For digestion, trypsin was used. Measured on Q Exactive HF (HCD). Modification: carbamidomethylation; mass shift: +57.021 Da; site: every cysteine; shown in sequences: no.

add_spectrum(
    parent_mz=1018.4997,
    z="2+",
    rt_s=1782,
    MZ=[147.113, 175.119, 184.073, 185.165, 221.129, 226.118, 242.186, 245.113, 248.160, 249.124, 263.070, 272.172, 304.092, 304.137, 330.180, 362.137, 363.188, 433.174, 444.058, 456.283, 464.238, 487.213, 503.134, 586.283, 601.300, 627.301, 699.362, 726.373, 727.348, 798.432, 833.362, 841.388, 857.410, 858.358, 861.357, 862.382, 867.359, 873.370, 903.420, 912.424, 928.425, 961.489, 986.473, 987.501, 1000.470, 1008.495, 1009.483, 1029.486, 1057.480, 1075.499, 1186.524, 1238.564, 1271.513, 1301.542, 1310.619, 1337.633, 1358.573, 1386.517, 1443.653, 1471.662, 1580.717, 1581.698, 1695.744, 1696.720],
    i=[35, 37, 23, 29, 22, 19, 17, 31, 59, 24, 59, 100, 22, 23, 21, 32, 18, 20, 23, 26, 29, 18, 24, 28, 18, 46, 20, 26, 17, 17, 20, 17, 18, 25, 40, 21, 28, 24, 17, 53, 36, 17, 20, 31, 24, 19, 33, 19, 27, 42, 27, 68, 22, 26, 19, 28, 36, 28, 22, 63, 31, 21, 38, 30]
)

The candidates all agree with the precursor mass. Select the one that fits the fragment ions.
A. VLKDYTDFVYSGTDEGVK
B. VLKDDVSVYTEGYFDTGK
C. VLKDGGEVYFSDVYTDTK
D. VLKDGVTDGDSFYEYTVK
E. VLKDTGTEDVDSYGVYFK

Answer: C
Ion types: b and y; matched: 6 for A, 5 for B, 19 for C, 5 for D and 5 for E.

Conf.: near certain
Annotated peaks: 147.11 is y1; 248.16 is y2; 363.19 is y3; 464.24 is y4; 627.30 is y5; 726.37 is y6; 841.39 is y7; 928.43 is y8; 1075.50 is y9; 1238.56 is y10; 1337.63 is y11; 1580.72 is y14; 1695.74 is y15; 912.42 is y16^2; 456.28 is b4; 699.36 is b7; 798.43 is b8; 961.49 is b9; 1310.62 is b12; 1057.48 is y9-H2O; 903.42 is y16-H2O^2; 185.17 is a2; 1009.48 is parent-H2O^2